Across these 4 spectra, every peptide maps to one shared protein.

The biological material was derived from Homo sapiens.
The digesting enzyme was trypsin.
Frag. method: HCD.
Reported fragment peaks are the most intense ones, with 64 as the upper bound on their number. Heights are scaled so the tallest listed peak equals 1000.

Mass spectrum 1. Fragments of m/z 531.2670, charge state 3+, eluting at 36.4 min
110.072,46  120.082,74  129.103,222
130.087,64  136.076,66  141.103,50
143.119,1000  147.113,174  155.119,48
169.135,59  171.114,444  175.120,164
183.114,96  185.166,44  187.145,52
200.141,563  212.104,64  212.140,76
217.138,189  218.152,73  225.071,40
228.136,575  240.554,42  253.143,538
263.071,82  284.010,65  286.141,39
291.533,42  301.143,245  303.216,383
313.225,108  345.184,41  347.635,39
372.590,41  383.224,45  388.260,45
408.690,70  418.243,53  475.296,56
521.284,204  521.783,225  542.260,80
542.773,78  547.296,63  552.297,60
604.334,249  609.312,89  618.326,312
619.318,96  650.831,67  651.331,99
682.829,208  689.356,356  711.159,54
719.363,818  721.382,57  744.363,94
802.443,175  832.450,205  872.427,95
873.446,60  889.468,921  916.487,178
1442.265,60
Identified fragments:
228.136 → b2
200.141 → a2
303.216 → y2
689.356 → y6
618.326 → y5
682.829 → y12(2+)
916.487 → y8
802.443 → y7
175.120 → y1
651.331 → y12-CH4SO(2+) M+1
609.312 → y11(2+)
650.831 → y12-CH4SO(2+)
418.243 → y3
345.184 → y6(2+)
Candidate: NIM[Oxidation]DSVNLAAEDKR [confident, 99%]

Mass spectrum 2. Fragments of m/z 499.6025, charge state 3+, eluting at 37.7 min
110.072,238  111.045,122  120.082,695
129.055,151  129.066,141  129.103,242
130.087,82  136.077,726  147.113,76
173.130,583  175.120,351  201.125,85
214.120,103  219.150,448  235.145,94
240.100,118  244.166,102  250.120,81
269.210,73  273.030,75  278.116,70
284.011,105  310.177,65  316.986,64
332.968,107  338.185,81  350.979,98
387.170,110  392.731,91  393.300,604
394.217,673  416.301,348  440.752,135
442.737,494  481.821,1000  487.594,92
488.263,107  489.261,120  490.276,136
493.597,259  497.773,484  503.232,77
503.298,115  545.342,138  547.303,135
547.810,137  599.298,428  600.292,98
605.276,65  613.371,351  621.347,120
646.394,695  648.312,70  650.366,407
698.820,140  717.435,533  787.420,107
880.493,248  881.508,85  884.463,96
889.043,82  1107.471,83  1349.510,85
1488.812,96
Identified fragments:
136.077 → immonium Y
646.394 → y5
120.082 → immonium F
717.435 → y6
497.773 → y8(2+)
599.298 → b5-H2O
175.120 → y1
416.301 → y3
493.597 → precursor-H2O(3+)
880.493 → y7
545.342 → y4
547.810 → y9(2+) M+1
547.303 → y9(2+)
440.752 → y7(2+)
489.261 → y8-NH3(2+)
240.100 → b2-NH3
387.170 → b3-NH3
Candidate: QQFVNYATEKLR [confident, 99%]

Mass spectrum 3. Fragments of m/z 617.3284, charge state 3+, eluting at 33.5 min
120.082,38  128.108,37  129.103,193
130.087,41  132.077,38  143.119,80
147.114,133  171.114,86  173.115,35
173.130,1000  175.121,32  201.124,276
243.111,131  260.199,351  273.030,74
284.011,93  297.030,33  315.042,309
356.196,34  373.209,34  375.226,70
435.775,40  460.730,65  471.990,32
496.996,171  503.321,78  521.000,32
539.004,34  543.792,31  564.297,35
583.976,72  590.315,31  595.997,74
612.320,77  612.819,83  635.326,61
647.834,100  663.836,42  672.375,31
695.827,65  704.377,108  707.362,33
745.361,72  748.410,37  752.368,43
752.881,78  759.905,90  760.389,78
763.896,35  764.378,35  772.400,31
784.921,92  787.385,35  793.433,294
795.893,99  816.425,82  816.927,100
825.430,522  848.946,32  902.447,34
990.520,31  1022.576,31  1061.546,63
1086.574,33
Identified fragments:
173.130 → a2
825.430 → y14(2+)
260.199 → y2
793.433 → y14-CH4SO(2+)
201.124 → b2
129.103 → y1-H2O
147.114 → y1
243.111 → NQ internal
704.377 → y12(2+)
816.927 → y14-H2O(2+) M+1
647.834 → y11(2+)
795.893 → b14(2+)
612.819 → y10(2+) M+1
816.425 → y14-H2O(2+)
503.321 → y4
612.320 → y10(2+)
595.997 → precursor-CH4SO(3+)
375.226 → y3
130.087 → y1-NH3
787.385 → b14-NH3(2+)
356.196 → NQL internal
902.447 → y7
1086.574 → y9
543.792 → y9(2+)
672.375 → y12-CH4SO(2+)
1022.576 → y9-CH4SO
Candidate: TVNQLAHALHM[Oxidation]DKDLK [confident, 99%]

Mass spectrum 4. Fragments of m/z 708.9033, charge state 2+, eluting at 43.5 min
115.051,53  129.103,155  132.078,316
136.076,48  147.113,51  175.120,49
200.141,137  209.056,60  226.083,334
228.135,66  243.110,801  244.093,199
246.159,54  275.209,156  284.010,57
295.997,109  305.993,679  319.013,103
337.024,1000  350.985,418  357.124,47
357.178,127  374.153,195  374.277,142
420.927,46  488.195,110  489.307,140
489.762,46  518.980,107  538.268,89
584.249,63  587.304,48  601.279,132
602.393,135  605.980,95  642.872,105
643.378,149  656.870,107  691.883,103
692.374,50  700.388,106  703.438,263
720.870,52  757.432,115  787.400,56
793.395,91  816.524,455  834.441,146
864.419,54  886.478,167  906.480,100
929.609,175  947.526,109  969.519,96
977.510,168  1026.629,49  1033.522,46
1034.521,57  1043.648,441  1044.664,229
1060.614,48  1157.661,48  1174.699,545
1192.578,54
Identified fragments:
243.110 → b2
1174.699 → y10
816.524 → y7
1043.648 → y9
226.083 → b2-NH3
703.438 → y6
374.153 → b3
929.609 → y8
275.209 → y2
129.103 → y1-H2O
643.378 → y11-H2O(2+) M+1
374.277 → y3
489.307 → y4
200.141 → NL-CO internal
602.393 → y5
601.279 → b5
488.195 → b4
700.388 → precursor-NH3(2+)
642.872 → y11-H2O(2+)
228.135 → NL internal
584.249 → b5-NH3
147.113 → y1
1026.629 → y9-NH3
1157.661 → y10-NH3
357.124 → b3-NH3
Candidate: NQMNLLTLDVKK [confident, 99%]

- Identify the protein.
  Mitofusin-1 (MFN1, Q8IWA4).

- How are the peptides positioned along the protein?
  TVNQLAHALHMDKDLK (138-153), NIMDSVNLAAEDKR (353-366), NQMNLLTLDVKK (385-396), QQFVNYATEKLR (644-655).

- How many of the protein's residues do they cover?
  The peptides cover 54 of the 741 residues, i.e. 7%.